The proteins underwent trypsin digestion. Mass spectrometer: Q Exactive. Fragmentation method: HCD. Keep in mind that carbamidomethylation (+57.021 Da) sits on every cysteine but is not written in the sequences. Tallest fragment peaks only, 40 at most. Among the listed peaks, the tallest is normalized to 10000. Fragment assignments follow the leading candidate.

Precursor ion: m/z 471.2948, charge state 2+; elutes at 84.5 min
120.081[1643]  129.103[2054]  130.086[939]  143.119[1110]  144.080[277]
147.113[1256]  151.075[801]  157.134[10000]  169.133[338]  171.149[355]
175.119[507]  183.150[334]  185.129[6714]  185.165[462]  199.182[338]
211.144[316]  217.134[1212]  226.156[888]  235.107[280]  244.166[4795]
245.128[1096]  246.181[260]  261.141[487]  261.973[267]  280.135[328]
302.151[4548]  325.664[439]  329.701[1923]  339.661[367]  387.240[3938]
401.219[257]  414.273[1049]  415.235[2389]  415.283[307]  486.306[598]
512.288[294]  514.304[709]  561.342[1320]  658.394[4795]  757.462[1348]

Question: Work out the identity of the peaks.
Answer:
147.113	y1
244.166	y2
414.273	y4
561.342	y5
658.394	y6
329.701	y6++
757.462	y7
185.129	b2
129.103	y1-H2O
130.086	y1-NH3
226.156	y2-H2O
157.134	a2
183.150	int LP-CO
211.144	int LP
217.134	int PF-CO
245.128	int PF
302.151	int PFG
401.219	int VPFG
415.235	int PFGL
512.288	int PFGLP
120.081	imm(F)

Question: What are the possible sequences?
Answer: AIVPFGLPK (0.99)

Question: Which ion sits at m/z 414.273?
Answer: m/z 414.273: y4, the last 4 residues (GLPK), charge 1+.

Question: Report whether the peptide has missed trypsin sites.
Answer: No, none.

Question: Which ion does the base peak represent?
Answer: The m/z 157.134 peak is a2, meaning the first 2 residues (AI), charge 1+, minus CO.

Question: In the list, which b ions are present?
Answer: b2.